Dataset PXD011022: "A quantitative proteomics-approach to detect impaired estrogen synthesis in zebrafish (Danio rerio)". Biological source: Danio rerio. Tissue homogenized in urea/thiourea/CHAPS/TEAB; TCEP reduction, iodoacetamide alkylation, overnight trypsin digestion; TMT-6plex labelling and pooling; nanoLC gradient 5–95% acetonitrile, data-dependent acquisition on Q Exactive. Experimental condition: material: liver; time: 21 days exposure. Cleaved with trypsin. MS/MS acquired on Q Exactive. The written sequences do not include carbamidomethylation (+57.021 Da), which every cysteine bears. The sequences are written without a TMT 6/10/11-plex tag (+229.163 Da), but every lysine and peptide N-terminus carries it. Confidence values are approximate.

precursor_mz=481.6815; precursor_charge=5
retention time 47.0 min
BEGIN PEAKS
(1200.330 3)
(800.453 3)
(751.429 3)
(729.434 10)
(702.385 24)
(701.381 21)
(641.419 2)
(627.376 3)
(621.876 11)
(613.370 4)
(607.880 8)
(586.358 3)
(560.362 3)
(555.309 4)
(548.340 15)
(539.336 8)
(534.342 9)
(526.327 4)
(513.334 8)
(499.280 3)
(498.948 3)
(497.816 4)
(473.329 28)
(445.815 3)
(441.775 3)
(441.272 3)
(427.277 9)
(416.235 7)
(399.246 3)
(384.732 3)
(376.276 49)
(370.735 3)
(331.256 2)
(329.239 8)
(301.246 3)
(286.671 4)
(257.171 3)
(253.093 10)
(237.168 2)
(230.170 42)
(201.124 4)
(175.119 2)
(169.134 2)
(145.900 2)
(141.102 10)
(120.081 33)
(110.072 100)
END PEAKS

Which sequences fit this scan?
ADRPVILTFHDIGLNHK (confidence 0.99)

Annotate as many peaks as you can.
110.072 = H immonium, 120.081 = F immonium, 230.170 = intact tag, 253.093 = internal HD, 257.171 = y2++, 286.671 = b3++, 370.735 = y4++, 376.276 = y1, 384.732 = b5++, 399.246 = y5++, 416.235 = b2, 441.272 = b6++, 497.816 = b7++, 498.948 = b11+++, 499.280 = b11+++ isotope, 513.334 = y2, 539.336 = b8-H2O++, 548.340 = b8++, 555.309 = b3-NH3, 621.876 = b9++, 627.376 = y3, 751.429 = b5-NH3